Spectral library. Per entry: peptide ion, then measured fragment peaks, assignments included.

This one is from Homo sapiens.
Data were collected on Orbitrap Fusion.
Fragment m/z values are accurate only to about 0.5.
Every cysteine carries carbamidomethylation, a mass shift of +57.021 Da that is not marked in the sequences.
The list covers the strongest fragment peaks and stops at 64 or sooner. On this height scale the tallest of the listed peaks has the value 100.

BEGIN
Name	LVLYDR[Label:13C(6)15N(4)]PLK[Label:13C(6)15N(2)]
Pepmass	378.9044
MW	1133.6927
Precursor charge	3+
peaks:
m_z: 110.13, i: 17.0 | m_z: 120.13, i: 55.1 | m_z: 129.12, i: 10.5 |
m_z: 136.09, i: 87.7, id: Imm-Y | m_z: 137.09, i: 49.3 | m_z: 143.07, i: 23.7 |
m_z: 155.07, i: 23.4, id: y1 | m_z: 156.03, i: 7.8 | m_z: 157.05, i: 9.2 |
m_z: 158.04, i: 6.3 | m_z: 167.05, i: 6.9 | m_z: 171.14, i: 11.3 |
m_z: 173.08, i: 15.8 | m_z: 175.11, i: 17.9 | m_z: 183.16, i: 12.5, id: y3++ |
m_z: 185.15, i: 100.0, id: a2 | m_z: 186.17, i: 15.6 | m_z: 187.13, i: 8.1 |
m_z: 197.11, i: 11.7 | m_z: 199.13, i: 6.7 | m_z: 201.10, i: 7.4 |
m_z: 211.12, i: 7.2 | m_z: 213.15, i: 14.3, id: b2 | m_z: 215.11, i: 15.7 |
m_z: 229.15, i: 8.0 | m_z: 249.14, i: 23.4 | m_z: 250.15, i: 7.2 |
m_z: 251.12, i: 7.0 | m_z: 252.13, i: 8.5 | m_z: 264.09, i: 8.7 |
m_z: 265.06, i: 14.3 | m_z: 268.21, i: 9.8, id: y2 | m_z: 279.26, i: 6.6 |
m_z: 282.11, i: 12.3 | m_z: 365.22, i: 15.6, id: y3 | m_z: 395.24, i: 11.7 |
m_z: 401.25, i: 9.3 | m_z: 427.15, i: 7.1 | m_z: 445.20, i: 23.5 |
m_z: 446.17, i: 7.8 | m_z: 507.20, i: 7.1 | m_z: 510.27, i: 14.9 |
m_z: 513.31, i: 13.3 | m_z: 516.31, i: 13.1 | m_z: 522.26, i: 8.9 |
m_z: 531.36, i: 34.5, id: y4 | m_z: 532.32, i: 8.5, id: y4 isotope | m_z: 557.31, i: 9.0 |
m_z: 558.25, i: 11.5 | m_z: 627.30, i: 11.6 | m_z: 628.35, i: 15.3, id: y5-H2O |
m_z: 645.37, i: 14.8 | m_z: 646.39, i: 41.3, id: y5 | m_z: 647.39, i: 14.9, id: y5 isotope |
m_z: 655.32, i: 6.9 | m_z: 673.37, i: 24.5 | m_z: 674.35, i: 13.0 |
m_z: 740.42, i: 11.1 | m_z: 751.37, i: 7.2 | m_z: 791.43, i: 14.7, id: y6-H2O |
m_z: 792.38, i: 6.3 | m_z: 809.47, i: 78.1, id: y6 | m_z: 810.43, i: 33.3, id: y6 isotope |
m_z: 922.48, i: 12.7, id: y7
END
Estimated probability: 0.99

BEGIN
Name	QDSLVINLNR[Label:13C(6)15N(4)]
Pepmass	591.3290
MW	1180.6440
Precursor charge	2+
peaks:
m_z: 110.10, i: 16.4 | m_z: 120.08, i: 57.3 | m_z: 129.10, i: 11.2 |
m_z: 136.02, i: 10.3 | m_z: 137.01, i: 10.4 | m_z: 155.07, i: 18.9 |
m_z: 165.01, i: 19.9 | m_z: 173.06, i: 8.9 | m_z: 181.01, i: 8.9 |
m_z: 183.03, i: 10.4 | m_z: 185.10, i: 41.7, id: y1 | m_z: 186.10, i: 14.8 |
m_z: 198.06, i: 15.4 | m_z: 199.11, i: 12.3 | m_z: 200.11, i: 34.0 |
m_z: 201.10, i: 12.4 | m_z: 213.16, i: 16.1 | m_z: 226.05, i: 21.6, id: b2-H2O |
m_z: 227.02, i: 19.3 | m_z: 228.11, i: 20.4 | m_z: 242.07, i: 10.3 |
m_z: 243.19, i: 9.1 | m_z: 244.06, i: 22.5, id: b2 | m_z: 251.07, i: 11.4 |
m_z: 252.10, i: 19.6 | m_z: 276.05, i: 12.0 | m_z: 281.16, i: 9.0, id: y2-H2O |
m_z: 299.19, i: 9.8, id: y2 | m_z: 313.14, i: 21.6, id: b3-H2O | m_z: 314.06, i: 17.4 |
m_z: 327.13, i: 10.4 | m_z: 331.10, i: 18.2, id: b3 | m_z: 363.18, i: 15.0 |
m_z: 381.19, i: 16.3 | m_z: 394.17, i: 9.1, id: y3-H2O | m_z: 398.15, i: 9.0 |
m_z: 399.17, i: 24.5 | m_z: 409.16, i: 14.3 | m_z: 412.19, i: 12.6, id: y3 |
m_z: 426.21, i: 11.3, id: b4-H2O | m_z: 427.15, i: 18.7, id: b4-NH3 | m_z: 509.25, i: 14.9, id: y4-NH3 |
m_z: 525.25, i: 11.7, id: b5-H2O | m_z: 526.26, i: 62.4, id: y4 | m_z: 527.28, i: 12.8 |
m_z: 573.42, i: 14.5 | m_z: 582.56, i: 50.6, id: parent-H2O++ | m_z: 622.31, i: 8.8, id: y5-NH3 |
m_z: 636.40, i: 11.0 | m_z: 638.38, i: 11.3, id: b6-H2O | m_z: 639.34, i: 100.0, id: y5 |
m_z: 640.29, i: 25.7, id: y5 isotope | m_z: 707.32, i: 13.8 | m_z: 738.40, i: 87.1, id: y6 |
m_z: 739.39, i: 24.9, id: y6 isotope | m_z: 826.38, i: 11.0 | m_z: 851.48, i: 21.6, id: y7 |
m_z: 852.39, i: 14.7, id: y7 isotope | m_z: 907.44, i: 23.1 | m_z: 937.41, i: 9.8 |
m_z: 938.49, i: 60.8, id: y8 | m_z: 939.46, i: 25.3, id: y8 isotope | m_z: 1053.53, i: 12.8, id: y9 |
m_z: 1054.56, i: 12.9
END
Estimated probability: 0.99